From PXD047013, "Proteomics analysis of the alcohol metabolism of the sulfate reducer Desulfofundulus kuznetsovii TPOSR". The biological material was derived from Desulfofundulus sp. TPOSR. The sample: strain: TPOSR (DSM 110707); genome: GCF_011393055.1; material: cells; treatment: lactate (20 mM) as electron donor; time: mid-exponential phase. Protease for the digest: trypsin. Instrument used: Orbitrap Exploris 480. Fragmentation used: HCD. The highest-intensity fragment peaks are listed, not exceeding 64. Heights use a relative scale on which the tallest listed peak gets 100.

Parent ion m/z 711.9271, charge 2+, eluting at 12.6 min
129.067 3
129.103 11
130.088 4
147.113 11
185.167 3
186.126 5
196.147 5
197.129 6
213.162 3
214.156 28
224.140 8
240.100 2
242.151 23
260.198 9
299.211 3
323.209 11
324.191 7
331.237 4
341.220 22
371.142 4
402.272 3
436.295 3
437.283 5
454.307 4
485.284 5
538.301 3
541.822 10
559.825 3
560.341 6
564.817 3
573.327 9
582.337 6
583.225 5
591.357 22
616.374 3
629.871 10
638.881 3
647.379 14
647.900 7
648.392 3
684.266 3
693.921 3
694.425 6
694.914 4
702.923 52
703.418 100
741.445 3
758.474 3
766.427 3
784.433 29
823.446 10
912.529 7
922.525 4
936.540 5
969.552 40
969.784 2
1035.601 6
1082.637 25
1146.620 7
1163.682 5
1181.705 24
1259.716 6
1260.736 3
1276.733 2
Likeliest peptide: QIVIGKHSGTAALK
Est. probability: 0.99
Monoisotopic mass: 1421.8354 Da
Precursor mass error: +2.9 ppm
Backbone bonds with an ion: 12 of 13
Neutral mass: 1421.840 Da
Residues the ladder does not order: G9-T10
Explained peaks: 147.113 -> y(1) | 260.198 -> y(2) | 331.237 -> y(3) | 402.272 -> y(4) | 560.341 -> y(6) | 647.379 -> y(7) | 324.191 -> y(7) 2+ | 784.433 -> y(8) | 912.529 -> y(9) | 969.552 -> y(10) | 485.284 -> y(10) 2+ | 1082.637 -> y(11) | 541.822 -> y(11) 2+ | 1181.705 -> y(12) | 591.357 -> y(12) 2+ | 647.900 -> y(13) 2+ | 242.151 -> b(2) | 341.220 -> b(3) | 454.307 -> b(4) | 582.337 -> b(12) 2+ | 1276.733 -> b(13) | 638.881 -> b(13) 2+ | 129.103 -> y(1)-H2O | 130.088 -> y(1)-NH3 | 766.427 -> y(8)-H2O | 224.140 -> b(2)-H2O | 323.209 -> b(3)-H2O | 436.295 -> b(4)-H2O | 437.283 -> b(4)-NH3 | 758.474 -> b(7)-H2O | 538.301 -> b(11)-NH3 2+ | 573.327 -> b(12)-H2O 2+ | 1259.716 -> b(13)-NH3 | 629.871 -> b(13)-H2O 2+ | 214.156 -> a(2) | 702.923 -> prec-H2O 2+ | 703.418 -> prec-NH3 2+ | 185.167 -> IV-CO internal | 186.126 -> GK internal | 213.162 -> IV internal | 299.211 -> IGK internal